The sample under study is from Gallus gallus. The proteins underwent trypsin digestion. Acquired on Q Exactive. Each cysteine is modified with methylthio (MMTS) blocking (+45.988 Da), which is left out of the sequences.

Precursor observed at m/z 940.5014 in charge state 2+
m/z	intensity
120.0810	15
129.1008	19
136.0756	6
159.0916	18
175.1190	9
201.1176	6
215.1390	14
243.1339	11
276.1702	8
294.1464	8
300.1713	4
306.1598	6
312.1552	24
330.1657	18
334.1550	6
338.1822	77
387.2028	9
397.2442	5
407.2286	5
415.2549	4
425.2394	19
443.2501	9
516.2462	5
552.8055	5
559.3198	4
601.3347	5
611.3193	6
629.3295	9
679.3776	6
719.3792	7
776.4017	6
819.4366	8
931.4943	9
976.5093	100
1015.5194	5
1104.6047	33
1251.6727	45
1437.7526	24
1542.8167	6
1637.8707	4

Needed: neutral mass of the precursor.
Neutral mass: 1878.988 Da; formula: (m/z − 1.00728) × 2.

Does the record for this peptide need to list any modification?
No modifications to list.

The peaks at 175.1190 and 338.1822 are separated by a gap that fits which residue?
Taking the difference yields 163.0632, in agreement with tyrosine (Y), residue mass 163.0633.

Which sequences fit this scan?
EISLWFKPAELIDYR
Reliability: high

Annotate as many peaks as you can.
imm F (120.08) | imm Y (136.08) | imm W (159.09) | y1 (175.12) | a2 (215.14) | b2 (243.13) | FK internal (276.17) | LW internal (300.17) | WF-CO internal (306.16) | b3-H2O (312.16) | b3 (330.17) | WF internal (334.16) | y2 (338.18) | SLW internal (387.20) | a4 (415.25) | b4-H2O (425.24) | b4 (443.25) | y9++ (552.81) | a5 (601.33) | b5-H2O (611.32) | b5 (629.33) | y5 (679.38) | y11++ (719.38) | b6 (776.40) | y13++ (819.44) | parent-H2O++ (931.49) | y8 (976.51) | y9 (1104.60) | y10 (1251.67) | y11 (1437.75) | b13 (1542.82) | y13 (1637.87)

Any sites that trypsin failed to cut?
None were missed.

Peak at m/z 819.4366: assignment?
The peak at m/z 819.4366 comes from y13++, that is, the last 13 residues (SLWFKPAELIDYR), charge 2+.

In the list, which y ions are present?
y1, y2, y5, y8, y9, y10, y11 and y13.

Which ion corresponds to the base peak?
The peak at m/z 976.5093 is y8: the last 8 residues (PAELIDYR), charge 1+.